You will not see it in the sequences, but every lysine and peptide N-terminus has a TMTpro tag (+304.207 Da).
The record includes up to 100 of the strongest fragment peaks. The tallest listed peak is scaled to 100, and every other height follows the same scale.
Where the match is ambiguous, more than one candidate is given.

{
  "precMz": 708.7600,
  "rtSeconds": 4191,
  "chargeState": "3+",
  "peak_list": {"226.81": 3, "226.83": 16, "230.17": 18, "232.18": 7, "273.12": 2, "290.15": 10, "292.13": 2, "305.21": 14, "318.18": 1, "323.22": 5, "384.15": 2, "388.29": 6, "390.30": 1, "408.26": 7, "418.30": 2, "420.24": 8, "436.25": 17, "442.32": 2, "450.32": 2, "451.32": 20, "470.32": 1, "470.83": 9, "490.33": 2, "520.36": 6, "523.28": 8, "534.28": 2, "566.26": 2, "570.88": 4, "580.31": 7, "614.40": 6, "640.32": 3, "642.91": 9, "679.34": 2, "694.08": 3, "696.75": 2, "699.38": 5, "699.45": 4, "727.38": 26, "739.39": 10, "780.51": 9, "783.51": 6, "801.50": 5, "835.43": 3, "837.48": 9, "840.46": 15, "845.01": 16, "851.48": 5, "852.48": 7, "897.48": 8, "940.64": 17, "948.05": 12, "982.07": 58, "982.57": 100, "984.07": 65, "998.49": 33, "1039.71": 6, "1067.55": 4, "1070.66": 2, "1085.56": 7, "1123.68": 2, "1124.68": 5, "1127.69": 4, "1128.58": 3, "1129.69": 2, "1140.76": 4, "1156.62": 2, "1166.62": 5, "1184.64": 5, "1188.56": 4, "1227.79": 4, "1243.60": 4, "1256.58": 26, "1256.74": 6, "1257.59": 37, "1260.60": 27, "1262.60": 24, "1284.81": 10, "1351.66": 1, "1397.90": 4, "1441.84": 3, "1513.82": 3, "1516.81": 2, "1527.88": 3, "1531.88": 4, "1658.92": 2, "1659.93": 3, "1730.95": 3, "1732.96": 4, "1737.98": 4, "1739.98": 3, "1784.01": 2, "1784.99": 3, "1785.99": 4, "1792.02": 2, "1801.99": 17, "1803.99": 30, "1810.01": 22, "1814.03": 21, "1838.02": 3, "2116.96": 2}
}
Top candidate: MSGFLGSTVGKK
Certainty: confident, 99%
Calculated monoisotopic mass: 2123.2594 Da; Matched intensity: 27%; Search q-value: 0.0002; Protein: Putative cytochrome B subunit (sdhC, Q6MRQ1); Organism: Bdellovibrio bacteriovorus
Ions assigned: 727.38 b(4), 451.32 y(1), 940.64 y(3), 436.25 b(1), 845.01 y(11)^2, 840.46 b(5), 305.21 tag ion, 1284.81 y(7), 837.48 b(11)^2, 470.83 y(3)^2, 642.91 y(7)^2, 523.28 b(2), 897.48 b(6), 1085.56 b(8), 580.31 b(3), 408.26 a(1), 1039.71 y(4), 520.36 y(4)^2, 614.40 y(6)^2, 1184.64 b(9), 801.50 y(10)^2, 1166.62 b(9)-H2O, 699.38 a(4), 1067.55 b(8)-H2O, 699.45 y(8)^2, 1140.76 y(5), 1397.90 y(8), 570.88 y(5)^2, 1227.79 y(6), 442.32 y(2)^2, 292.13 internal-SGF, 318.18 internal-GFL
Further peaks fit a co-eluting peptide: DYGVLFEDR (2+), giving 290.15 y(2), 566.26 y(4), 640.32 b(3), 679.34 y(5), 739.39 b(4), 835.43 y(7), 852.48 b(5), 998.49 y(8), 1128.58 b(7)

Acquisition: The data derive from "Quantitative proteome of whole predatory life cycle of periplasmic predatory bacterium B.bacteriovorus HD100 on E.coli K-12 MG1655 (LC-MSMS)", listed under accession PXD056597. In terms of species, the sample is from Bdellovibrio bacteriovorus HD100. Sample conditions: strain: HD100 and K-12 MG1655; material: cell pellet; genotype: wild type; medium: Ca/HEPES buffer. Peptides were generated by digestion with trypsin. Tandem mass spectra were obtained on Orbitrap Fusion Lumos.